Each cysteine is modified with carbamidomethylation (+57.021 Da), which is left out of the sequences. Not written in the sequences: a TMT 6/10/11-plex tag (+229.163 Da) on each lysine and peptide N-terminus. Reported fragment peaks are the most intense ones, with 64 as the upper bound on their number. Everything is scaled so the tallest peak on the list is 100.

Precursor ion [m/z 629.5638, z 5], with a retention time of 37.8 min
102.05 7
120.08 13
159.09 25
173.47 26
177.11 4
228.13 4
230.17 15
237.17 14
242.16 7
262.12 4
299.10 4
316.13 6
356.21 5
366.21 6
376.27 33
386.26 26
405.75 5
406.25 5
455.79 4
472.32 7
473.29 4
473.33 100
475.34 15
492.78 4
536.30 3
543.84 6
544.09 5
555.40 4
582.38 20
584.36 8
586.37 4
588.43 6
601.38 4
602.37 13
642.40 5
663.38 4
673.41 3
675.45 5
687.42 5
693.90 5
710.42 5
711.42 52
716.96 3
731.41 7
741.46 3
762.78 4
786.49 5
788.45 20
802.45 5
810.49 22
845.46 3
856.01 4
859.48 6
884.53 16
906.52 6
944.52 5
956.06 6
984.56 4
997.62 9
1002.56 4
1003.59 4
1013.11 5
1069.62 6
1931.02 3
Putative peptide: GVPVEVVDTIKDTVINFAWEPK (confidence 0.99)
Modifications: only the fixed ones
Formula: C138[13C]12H238N29[15N]3O40
Calculated mass: 3142.7887 Da
Precursor mass error: -1.9 ppm
Share of listed intensity explained: 65%
Backbone bonds with an ion: 13 of 21
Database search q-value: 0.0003
Protein match: Eukaryotic translation initiation factor 3 subunit B (PRT1, G0RXS6)
Protein positions: 452-473
Species: Chaetomium thermophilum
Ion assignments: 376.27 is y1; 473.33 is y2; 237.17 is y2++; 602.37 is y3; 788.45 is y4; 859.48 is y5; 386.26 is b2; 582.38 is b4; 711.42 is b5; 810.49 is b6; 856.01 is b12++; 906.52 is b13++; 956.06 is b14++; 1069.62 is b16++; 584.36 is y3-H2O; 228.13 is int. IN; 262.12 is int. NF; 316.13 is int. WE; 473.29 is int. KD; 673.41 is int. KDTV; 687.42 is int. DTIK; 102.05 is imm(E); 120.08 is imm(F); 159.09 is imm(W); 230.17 is tag ion

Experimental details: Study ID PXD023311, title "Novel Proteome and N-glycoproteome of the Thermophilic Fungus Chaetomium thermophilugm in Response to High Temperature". In terms of species, the sample is from Thermochaetoides thermophila. Sample conditions: strain: CGMCC 3.17990; material: mycelium; medium: CCM medium; time: 3 days growth; temperature: 30, 50 and 55 °C mixed in one TMT set; fraction: 18. Enzyme used for proteolysis: trypsin. Data were collected with HCD fragmentation on Q Exactive Plus.